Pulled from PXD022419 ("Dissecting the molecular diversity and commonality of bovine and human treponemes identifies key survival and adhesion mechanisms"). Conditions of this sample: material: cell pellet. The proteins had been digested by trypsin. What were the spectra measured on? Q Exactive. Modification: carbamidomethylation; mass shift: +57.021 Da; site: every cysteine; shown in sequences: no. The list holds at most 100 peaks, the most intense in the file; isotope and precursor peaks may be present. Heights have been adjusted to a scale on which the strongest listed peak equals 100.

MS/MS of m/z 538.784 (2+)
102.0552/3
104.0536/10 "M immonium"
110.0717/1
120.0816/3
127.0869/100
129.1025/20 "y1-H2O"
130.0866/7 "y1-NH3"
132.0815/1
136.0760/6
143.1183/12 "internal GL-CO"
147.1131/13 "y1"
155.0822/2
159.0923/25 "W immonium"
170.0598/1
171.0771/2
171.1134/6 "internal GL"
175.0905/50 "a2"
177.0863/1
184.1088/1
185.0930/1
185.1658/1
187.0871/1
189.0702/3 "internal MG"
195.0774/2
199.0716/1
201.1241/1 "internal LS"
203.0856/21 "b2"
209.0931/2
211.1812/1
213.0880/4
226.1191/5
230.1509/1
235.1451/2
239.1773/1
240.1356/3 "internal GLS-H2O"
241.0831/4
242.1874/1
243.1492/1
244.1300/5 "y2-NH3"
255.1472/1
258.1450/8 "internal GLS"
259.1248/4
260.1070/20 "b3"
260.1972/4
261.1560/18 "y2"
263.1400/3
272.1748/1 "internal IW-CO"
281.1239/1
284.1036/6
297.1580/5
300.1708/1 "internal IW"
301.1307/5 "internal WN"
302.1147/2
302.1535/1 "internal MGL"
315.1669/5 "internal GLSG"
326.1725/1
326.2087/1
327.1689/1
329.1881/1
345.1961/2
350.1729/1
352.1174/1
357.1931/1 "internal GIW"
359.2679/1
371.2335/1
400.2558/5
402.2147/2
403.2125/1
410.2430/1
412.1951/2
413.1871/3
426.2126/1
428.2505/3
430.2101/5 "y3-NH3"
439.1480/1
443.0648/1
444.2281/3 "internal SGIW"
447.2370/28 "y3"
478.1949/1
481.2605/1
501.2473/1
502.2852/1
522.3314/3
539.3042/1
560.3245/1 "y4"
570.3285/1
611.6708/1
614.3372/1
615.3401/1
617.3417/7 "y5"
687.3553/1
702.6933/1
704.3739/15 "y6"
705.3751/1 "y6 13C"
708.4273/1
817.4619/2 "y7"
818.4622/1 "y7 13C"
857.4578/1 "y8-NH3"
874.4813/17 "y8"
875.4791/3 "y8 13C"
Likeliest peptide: AMGLSGIWNK
Confidence: 99%
Mods: none
Chemical formula: C48H77N13O13S
Calculated mass: 1075.5485 Da
Explained intensity: 59%
Backbone bonds with an ion: 8 of 9
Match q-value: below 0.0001
Stretches of unproven order: A1-M2